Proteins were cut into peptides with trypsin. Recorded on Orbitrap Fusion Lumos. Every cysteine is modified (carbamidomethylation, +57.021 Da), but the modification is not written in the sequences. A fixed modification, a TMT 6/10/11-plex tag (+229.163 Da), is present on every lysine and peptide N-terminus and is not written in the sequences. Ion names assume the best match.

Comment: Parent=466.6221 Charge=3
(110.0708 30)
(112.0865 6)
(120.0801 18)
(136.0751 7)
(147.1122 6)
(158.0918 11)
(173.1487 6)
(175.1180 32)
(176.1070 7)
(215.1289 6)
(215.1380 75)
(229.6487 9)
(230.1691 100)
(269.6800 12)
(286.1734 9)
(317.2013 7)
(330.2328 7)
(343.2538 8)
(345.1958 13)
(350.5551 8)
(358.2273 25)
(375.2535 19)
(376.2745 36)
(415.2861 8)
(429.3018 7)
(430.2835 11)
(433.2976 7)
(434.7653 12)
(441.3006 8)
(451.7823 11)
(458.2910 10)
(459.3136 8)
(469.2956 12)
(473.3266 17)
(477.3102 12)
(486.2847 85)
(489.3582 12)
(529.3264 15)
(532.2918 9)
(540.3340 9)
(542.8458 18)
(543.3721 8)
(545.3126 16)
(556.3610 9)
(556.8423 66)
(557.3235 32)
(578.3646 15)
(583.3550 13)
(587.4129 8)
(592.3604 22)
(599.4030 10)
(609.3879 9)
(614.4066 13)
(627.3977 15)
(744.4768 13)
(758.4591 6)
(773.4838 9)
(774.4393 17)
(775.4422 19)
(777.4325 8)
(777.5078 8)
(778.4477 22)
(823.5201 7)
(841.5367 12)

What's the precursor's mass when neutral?
Applying (m/z − 1.00728) × 3 yields 1396.844 Da.

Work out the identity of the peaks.
| m/z | ion |
|---|---|
| 230.1691 | intact tag |
| 486.2847 | b(3)+ |
| 215.1380 | y(2)+ |
| 556.8423 | b(7)++ |
| 557.3235 | b(4)+ |
| 358.2273 | b(2)+ |
| 592.3604 | b(8)++ |
| 627.3977 | internal APTK |
| 529.3264 | a(4)+ |
| 583.3550 | b(8)-H2O++ |
| 744.4768 | y(5)+ |
| 841.5367 | y(6)+ |
| 458.2910 | a(3)+ |
| 556.3610 | internal PTK |
| 286.1734 | y(3)+ |
| 330.2328 | a(2)+ |
| 823.5201 | y(6)-H2O+ |

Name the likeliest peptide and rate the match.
{"GAQAPTKAPV": 0.99}